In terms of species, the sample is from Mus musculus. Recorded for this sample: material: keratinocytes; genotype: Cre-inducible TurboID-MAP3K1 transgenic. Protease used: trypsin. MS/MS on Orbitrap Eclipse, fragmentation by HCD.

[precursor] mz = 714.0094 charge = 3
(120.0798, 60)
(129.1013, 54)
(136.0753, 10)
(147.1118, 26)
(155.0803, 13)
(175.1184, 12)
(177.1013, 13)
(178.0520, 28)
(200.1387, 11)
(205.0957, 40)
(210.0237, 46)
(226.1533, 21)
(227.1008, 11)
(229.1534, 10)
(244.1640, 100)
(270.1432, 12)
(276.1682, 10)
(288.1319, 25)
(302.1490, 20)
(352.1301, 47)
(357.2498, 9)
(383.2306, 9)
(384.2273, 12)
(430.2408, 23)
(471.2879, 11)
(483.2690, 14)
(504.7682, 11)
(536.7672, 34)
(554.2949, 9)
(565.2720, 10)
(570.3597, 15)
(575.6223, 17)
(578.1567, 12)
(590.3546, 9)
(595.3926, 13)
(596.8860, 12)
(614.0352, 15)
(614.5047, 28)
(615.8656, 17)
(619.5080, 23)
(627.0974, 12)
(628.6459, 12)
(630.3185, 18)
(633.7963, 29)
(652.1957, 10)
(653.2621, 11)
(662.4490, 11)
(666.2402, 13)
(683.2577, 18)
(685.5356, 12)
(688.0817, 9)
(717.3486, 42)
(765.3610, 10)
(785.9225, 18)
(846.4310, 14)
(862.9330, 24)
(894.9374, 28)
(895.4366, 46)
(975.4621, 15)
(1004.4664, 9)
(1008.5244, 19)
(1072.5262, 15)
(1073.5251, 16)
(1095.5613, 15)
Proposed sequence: FGM[Oxidation]PGFKAESPEM[Oxidation]EVNLPK (firm, 99%)
PTMs: oxidation on M3 and oxidation on M13
Precursor mass error: +2.2 ppm
Organism: Mus musculus
Measured neutral mass: 2139.006 Da
Stretches of unproven order: F1-G2, P4-S10, P11-E12, M13-E14
Identified fragments:
147.1118 → y1
244.1640 → y2
357.2498 → y3
471.2879 → y4
570.3597 → y5
846.4310 → y7
1072.5262 → y9
536.7672 → y9(2+)
894.9374 → y16(2+)
205.0957 → b2
352.1301 → b3
129.1013 → y1-H2O
226.1533 → y2-H2O
1008.5244 → y9-CH4SO
504.7682 → y9-CH4SO(2+)
1095.5613 → y10-CH4SO
288.1319 → b3-CH4SO
177.1013 → a2
302.1490 → int. PGF
430.2408 → int. PGFK
630.3185 → int. PGFKAE
120.0798 → immonium F
895.4366 → y16(2+) isotope
1073.5251 → y9 isotope